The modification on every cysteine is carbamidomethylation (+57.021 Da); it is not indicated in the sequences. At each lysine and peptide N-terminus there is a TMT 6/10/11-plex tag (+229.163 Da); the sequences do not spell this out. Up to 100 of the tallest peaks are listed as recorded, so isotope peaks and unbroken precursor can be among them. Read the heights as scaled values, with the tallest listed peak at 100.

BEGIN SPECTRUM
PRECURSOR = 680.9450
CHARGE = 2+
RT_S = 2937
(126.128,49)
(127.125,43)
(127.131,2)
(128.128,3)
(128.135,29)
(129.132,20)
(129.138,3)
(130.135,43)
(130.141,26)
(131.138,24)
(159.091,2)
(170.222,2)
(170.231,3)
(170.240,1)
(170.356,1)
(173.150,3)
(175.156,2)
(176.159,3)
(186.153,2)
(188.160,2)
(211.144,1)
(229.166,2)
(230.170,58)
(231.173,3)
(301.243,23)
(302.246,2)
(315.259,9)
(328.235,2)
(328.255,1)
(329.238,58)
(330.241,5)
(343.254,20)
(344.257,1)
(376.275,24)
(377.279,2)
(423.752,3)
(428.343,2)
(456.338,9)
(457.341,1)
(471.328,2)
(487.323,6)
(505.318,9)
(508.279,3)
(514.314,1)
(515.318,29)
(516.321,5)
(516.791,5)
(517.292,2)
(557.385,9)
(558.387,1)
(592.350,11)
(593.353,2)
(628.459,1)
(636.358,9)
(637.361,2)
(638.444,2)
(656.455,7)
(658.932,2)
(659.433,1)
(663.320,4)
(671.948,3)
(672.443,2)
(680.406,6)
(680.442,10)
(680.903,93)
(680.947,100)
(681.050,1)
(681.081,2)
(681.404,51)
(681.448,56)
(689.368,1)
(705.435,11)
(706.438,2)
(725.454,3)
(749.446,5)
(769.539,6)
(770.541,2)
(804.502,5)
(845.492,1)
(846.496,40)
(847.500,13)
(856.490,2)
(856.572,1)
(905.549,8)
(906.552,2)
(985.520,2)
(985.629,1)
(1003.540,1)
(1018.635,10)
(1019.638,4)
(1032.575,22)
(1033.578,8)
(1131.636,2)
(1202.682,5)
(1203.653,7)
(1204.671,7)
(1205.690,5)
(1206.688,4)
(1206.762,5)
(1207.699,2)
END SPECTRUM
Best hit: ILTVLSEK
Estimated confidence: almost certain, 99%
Lower-ranked matches: n/a
Mods: only the fixed ones
Elemental formula: C57[13C]8H115N11[15N]2O17
Calculated mass: 1359.8743 Da
Mass error: +0.8 ppm
Share of listed intensity explained: 51%
Bond coverage: 7 of 7
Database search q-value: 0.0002
From protein: Large ribosomal subunit protein uL29 (rpmC, A0A6P1ZGC1)
Residues: 53-60
Observed mass: 1359.875 Da
Order taken from the database: none
Peak assignments: 126.128 is tag reporter; 127.125 is tag reporter; 127.131 is tag reporter; 128.128 is tag reporter; 128.135 is tag reporter; 129.132 is tag reporter; 129.138 is tag reporter; 130.135 is tag reporter; 130.141 is tag reporter; 131.138 is tag reporter; 230.170 is whole tag; 231.173 is whole tag 13C; 315.259 is a1; 343.254 is b1; 344.257 is b1 13C; 376.275 is y1; 377.279 is y1 13C; 428.343 is a2; 456.338 is b2; 457.341 is b2 13C; 505.318 is y2; 557.385 is b3; 558.387 is b3 13C; 592.350 is y3; 593.353 is y3 13C; 628.459 is a4; 638.444 is b4-H2O; 656.455 is b4; 680.947 is prec++; 705.435 is y4; 706.438 is y4 13C; 769.539 is b5; 770.541 is b5 13C; 804.502 is y5; 856.572 is b6; 905.549 is y6; 906.552 is y6 13C; 1018.635 is y7; 1019.638 is y7 13C
Likely interfering peptide: VWPLMEK (2+), giving 515.318 is b2; 636.358 is y3; 725.454 is b4; 749.446 is y4; 846.496 is y5; 856.490 is b5; 1032.575 is y6

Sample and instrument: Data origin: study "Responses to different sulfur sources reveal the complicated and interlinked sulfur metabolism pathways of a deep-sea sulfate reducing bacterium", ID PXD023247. The sample was obtained from Oceanidesulfovibrio marinus. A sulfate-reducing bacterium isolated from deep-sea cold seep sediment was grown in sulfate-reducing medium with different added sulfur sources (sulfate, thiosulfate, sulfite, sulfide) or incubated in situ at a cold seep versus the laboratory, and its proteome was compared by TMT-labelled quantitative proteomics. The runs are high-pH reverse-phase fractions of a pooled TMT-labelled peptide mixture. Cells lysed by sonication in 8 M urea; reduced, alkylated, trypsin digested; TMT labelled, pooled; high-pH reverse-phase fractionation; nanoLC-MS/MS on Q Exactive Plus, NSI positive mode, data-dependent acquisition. Sample conditions: run type: fraction series; strain: CS1; material: cells. Protein cleavage by trypsin. Which instrument and fragmentation? Q Exactive Plus and HCD.